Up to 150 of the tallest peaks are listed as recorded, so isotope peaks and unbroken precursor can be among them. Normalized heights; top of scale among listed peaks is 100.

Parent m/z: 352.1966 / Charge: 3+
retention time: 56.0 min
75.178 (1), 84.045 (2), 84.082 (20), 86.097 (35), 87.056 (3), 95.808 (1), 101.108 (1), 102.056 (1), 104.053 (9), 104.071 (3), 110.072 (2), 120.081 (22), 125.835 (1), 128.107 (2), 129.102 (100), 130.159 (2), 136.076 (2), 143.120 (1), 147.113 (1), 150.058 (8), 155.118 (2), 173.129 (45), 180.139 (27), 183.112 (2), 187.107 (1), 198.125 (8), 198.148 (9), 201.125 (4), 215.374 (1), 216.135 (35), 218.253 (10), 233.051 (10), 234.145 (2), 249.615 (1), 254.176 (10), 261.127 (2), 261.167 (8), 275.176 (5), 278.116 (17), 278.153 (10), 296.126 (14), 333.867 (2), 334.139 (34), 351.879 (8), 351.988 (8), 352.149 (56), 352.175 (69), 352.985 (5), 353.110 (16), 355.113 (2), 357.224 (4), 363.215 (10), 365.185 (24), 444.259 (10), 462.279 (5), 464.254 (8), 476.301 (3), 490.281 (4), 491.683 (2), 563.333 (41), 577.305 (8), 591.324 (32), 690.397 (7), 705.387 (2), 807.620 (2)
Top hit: SIRSFVSKM
Chance of being right: 0.99
Modifications: none | Formula: C46H79N13O13S | Calculated monoisotopic mass: 1053.5641 Da | Mass error: +3.7 ppm | Matched intensity: 36% | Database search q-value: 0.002 | Protein: Trafficking protein particle complex subunit 1 (TRAPPC1, Q9Y5R8) | Location: 44-52
Peaks accounted for: immonium K-NH3 = 84.082, immonium L/I = 86.097, immonium K = 101.108, immonium M = 104.053, immonium F = 120.081, y1+ = 150.058, a2+ = 173.129, b2-H2O+ = 183.112, b2+ = 201.125, y2-NH3+ = 261.127, y2+ = 278.153, b3+ = 357.224, y3+ = 365.185, b4+ = 444.259, y4+ = 464.254, RSFV internal = 490.281, a5+ = 563.333, b5+ = 591.324, b6+ = 690.397

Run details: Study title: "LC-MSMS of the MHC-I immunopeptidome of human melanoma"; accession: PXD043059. The biological material was derived from Homo sapiens. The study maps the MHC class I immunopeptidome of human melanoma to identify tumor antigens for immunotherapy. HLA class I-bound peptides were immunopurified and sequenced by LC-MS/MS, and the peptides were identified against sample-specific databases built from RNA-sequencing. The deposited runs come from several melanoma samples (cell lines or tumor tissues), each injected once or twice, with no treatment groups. Sample conditions: extract: MHC class I immunoprecipitated peptides. Proteolytic digestion was not part of the sample preparation. Analysis was carried out on orbitrap.